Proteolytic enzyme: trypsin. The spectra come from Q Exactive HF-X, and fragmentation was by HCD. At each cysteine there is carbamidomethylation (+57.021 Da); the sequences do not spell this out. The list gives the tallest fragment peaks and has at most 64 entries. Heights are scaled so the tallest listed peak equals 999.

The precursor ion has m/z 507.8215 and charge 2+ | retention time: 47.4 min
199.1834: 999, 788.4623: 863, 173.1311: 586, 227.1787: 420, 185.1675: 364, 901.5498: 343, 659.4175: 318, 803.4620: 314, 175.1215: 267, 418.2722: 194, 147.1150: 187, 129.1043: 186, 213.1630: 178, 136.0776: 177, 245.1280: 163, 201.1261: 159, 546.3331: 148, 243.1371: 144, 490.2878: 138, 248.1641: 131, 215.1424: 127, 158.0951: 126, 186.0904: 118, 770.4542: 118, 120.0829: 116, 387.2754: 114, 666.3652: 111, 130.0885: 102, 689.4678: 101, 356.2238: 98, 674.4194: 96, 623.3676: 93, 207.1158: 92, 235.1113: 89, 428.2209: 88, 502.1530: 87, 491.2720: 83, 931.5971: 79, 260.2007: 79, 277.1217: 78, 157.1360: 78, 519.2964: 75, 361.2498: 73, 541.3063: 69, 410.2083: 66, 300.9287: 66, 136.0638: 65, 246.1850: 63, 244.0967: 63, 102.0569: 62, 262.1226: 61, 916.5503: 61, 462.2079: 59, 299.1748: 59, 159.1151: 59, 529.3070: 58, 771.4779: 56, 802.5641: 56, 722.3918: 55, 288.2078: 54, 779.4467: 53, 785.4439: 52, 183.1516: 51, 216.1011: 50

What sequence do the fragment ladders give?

Precursor m/z 507.8215 at 2+ works out to 1013.628 Da neutral mass.

y ions: C-terminus first, starting mass water plus a proton (19.018):
y1 147.1150: +128.0972 = K
y2 248.1641: +101.0491 = T
y3 361.2498: +113.0857 = L/I
y4 418.2722: +57.0224 = G
y5 546.3331: +128.0609 = Q
y6 659.4175: +113.0844 = L/I
y7 788.4623: +129.0448 = E
y8 901.5498: +113.0875 = L/I
From the last y ion to the whole peptide (MH+): 113.09 = L/I

b ions: N-terminus first, starting mass one proton (1.007):
b2 227.1787: +226.1714 = maybe L/I + L/I
b3 356.2238: +129.0451 = E

matched_peptide = ILELQGITK; calculated_mass = 1013.612 Da. Caveat: nothing in these steps tells L from I.

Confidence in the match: near certain
Peak identities:
199.1834: a2
788.4623: y7
227.1787: b2
901.5498: y8
659.4175: y6
418.2722: y4
147.1150: y1
129.1043: y1-H2O
201.1261: y4-NH3++
546.3331: y5
243.1371: int(LE)
248.1641: y2
215.1424: int(IT)
158.0951: int(QG-CO)
186.0904: int(QG)
770.4542: y7-H2O
130.0885: y1-NH3
356.2238: b3
428.2209: int(ELQG)
361.2498: y3
102.0569: Imm-E
299.1748: int(LQG)
529.3070: y5-NH3